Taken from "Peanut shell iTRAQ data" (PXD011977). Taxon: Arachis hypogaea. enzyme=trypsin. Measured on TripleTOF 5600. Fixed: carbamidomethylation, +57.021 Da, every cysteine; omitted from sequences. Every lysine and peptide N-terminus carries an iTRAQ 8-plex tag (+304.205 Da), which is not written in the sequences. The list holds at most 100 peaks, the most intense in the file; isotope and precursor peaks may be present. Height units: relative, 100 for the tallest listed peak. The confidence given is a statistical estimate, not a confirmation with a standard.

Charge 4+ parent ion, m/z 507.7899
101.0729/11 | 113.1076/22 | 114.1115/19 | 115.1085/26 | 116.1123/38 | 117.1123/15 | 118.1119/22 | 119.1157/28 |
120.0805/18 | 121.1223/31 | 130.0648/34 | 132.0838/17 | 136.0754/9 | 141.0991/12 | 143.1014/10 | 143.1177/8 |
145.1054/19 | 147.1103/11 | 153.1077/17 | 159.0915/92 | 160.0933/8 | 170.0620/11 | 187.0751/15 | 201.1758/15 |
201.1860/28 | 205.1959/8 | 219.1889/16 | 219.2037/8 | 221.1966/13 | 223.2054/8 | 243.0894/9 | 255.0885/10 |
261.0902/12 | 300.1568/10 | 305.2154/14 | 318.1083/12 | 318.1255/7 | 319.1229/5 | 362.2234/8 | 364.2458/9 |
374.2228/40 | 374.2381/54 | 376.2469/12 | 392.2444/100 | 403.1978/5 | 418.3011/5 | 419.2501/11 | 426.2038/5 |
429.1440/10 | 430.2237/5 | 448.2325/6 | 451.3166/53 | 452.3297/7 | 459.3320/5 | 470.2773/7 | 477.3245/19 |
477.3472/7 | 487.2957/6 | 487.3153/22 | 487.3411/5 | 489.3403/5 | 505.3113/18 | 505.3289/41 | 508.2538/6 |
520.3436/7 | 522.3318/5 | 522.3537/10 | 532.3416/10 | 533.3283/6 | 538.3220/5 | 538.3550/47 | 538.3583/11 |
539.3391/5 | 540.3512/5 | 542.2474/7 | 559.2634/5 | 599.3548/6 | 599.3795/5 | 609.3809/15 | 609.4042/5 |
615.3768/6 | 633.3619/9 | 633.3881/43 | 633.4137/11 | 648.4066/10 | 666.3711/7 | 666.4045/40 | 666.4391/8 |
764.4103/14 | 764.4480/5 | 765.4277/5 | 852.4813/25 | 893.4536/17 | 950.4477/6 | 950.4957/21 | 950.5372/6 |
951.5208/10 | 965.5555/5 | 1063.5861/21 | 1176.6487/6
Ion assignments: 451.3166: y(1), 538.3550: y(2), 609.3809: y(3), 666.4045: y(4), 852.4813: y(5), 965.5555: y(6), 392.2444: b(1), 505.3289: b(2), 633.3881: b(3), 764.4103: b(4), 893.4536: b(5), 950.4957: b(6), 1063.5861: b(7), 1176.6487: b(8), 520.3436: y(2)-H2O, 648.4066: y(4)-H2O, 487.3153: b(2)-H2O, 615.3768: b(3)-H2O, 364.2458: a(1), 477.3245: a(2), 261.0902: int. ME, 300.1568: int. EGL, 318.1083: int. MEG, 470.2773: int. GLLW, 159.0915: W immonium, 113.1076: reporter ion, 114.1115: reporter ion, 115.1085: reporter ion, 116.1123: reporter ion, 117.1123: reporter ion, 118.1119: reporter ion, 119.1157: reporter ion, 121.1223: reporter ion, 160.0933: W immonium M+1
Best match: SIQMEGLLWGASK - 99%
PTMs: only the fixed ones | Theoretical neutral mass: 2027.1335 Da | Mass error: -1.5 ppm | Explained intensity: 55% | From protein: Translation elongation factor EF1B beta/delta subunit guanine nucleotide exchange domain-containing protein (Ahy_B03g068326, A0A445A9D0) | Protein positions: 158-170 | Taxon: Arachis hypogaea | Neutral mass: 2027.130 Da | Order taken from the database: none